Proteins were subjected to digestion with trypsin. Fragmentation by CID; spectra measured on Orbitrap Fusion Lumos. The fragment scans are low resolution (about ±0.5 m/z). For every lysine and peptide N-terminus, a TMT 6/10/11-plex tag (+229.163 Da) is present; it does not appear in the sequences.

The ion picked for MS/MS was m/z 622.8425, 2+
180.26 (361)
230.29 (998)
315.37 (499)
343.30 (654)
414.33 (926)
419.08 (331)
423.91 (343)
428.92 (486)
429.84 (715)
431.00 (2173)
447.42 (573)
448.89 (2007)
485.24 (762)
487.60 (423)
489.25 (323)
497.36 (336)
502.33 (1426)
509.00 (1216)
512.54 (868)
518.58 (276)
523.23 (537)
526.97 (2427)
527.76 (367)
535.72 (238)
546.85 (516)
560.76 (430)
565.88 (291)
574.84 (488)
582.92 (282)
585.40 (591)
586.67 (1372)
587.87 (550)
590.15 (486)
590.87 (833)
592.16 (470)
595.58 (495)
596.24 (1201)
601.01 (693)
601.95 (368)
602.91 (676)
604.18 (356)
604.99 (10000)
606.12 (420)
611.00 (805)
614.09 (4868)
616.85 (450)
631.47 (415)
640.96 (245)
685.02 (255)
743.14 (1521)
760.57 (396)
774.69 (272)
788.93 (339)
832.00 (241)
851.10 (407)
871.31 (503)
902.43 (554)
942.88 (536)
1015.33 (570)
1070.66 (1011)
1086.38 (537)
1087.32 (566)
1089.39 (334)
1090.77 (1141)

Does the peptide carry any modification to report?
None.

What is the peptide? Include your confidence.
LAAEEQAQR
Est. probability: 99%

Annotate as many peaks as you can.
315.37 (a1), 343.30 (b1), 414.33 (b2), 502.33 (y4), 596.24 (b4-H2O), 614.09 (prec-H2O(2+)), 631.47 (y5), 902.43 (y8), 1070.66 (b8)

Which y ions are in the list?
y4, y5 and y8.

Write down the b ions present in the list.
b1, b2 and b8.